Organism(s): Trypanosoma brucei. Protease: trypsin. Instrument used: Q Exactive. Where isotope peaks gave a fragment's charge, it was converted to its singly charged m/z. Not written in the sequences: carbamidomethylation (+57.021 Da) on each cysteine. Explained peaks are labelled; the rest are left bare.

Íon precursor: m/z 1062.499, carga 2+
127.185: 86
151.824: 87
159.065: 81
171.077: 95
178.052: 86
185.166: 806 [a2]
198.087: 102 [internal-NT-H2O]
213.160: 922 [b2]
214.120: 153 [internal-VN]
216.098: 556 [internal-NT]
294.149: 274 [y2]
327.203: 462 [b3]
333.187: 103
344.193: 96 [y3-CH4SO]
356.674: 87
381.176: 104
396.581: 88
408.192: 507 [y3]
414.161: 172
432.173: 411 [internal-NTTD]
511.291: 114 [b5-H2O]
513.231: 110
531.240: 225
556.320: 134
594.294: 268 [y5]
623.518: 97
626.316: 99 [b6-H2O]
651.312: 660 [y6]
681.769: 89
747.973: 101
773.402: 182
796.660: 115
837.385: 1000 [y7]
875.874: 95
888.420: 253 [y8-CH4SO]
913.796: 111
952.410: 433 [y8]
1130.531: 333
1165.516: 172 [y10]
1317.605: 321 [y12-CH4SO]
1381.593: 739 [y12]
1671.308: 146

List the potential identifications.
IVNTTDVTDNVDWGSVNM[Oxidation]K (high)